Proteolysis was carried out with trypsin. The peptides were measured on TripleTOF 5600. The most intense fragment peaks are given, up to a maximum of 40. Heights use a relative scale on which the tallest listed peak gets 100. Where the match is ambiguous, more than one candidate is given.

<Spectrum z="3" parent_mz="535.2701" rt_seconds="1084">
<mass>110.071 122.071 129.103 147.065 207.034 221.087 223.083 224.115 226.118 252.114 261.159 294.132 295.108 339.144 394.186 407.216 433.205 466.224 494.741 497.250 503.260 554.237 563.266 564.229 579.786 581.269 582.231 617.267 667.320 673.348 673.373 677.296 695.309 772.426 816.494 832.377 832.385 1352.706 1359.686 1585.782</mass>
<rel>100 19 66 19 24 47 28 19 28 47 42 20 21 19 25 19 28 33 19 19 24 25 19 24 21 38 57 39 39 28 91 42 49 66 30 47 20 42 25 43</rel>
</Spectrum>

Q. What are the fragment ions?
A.
ion	m/z
Imm-H	110.071
y1-H2O	129.103
a3	224.115
b3	252.114
y2	261.159
b4	339.144
b10^2+	466.224
b11^2+	494.741
y5	503.260
a7	554.237
b7-H2O	564.229
b13^2+	579.786
b7	582.231
a8	667.320
y7	673.373
b8-H2O	677.296
b8	695.309
y8	772.426
b9	832.377
y14	1352.706

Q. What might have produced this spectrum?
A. GGHSGGEIHVGLGNANK
Confidence in the match: high, 99%

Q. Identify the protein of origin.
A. Cytosol non-specific dipeptidase (pepD, P15288, Escherichia coli), residues 213 to 229.

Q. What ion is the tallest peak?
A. m/z 110.071 is identified as Imm-H, representing the immonium ion of histidine.

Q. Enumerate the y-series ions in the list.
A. y2, y5, y7, y8 and y14.

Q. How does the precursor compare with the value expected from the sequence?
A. Calculated m/z 535.2694 implies an error of +1.4 ppm.